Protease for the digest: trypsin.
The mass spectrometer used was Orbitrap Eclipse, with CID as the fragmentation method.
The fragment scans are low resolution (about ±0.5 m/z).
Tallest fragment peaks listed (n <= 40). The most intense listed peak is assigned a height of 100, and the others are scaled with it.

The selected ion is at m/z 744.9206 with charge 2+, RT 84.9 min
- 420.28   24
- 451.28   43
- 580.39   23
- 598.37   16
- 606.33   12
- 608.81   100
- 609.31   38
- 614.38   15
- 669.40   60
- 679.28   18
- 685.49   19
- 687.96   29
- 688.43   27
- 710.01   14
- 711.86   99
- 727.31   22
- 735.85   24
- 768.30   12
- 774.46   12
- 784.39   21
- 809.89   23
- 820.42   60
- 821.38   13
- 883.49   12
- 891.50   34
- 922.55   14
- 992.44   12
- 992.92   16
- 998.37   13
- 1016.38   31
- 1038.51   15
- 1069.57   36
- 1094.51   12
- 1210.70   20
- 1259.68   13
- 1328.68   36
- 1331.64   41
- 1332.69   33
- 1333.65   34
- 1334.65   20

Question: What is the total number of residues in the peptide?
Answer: 7 residues in total.

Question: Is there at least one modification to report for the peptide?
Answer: Yes, specifically a TMTpro tag on the N-terminus and a TMTpro tag on K7.

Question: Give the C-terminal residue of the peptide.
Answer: Residue: lysine (K).

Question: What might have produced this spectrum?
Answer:
- [+304.2071]-DWVDAFK[+304.2071] | 99%

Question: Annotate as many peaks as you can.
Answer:
b1 420.28
y1 451.28
y2-H2O 580.39
y2 598.37
b2 606.33
y3 669.40
parent-H2O++ 735.85
y4 784.39
b4 820.42
b4 isotope 821.38
y5 883.49
b5 891.50
b6 1038.51
y6 1069.57

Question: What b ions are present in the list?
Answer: b1, b2, b4, b5 and b6.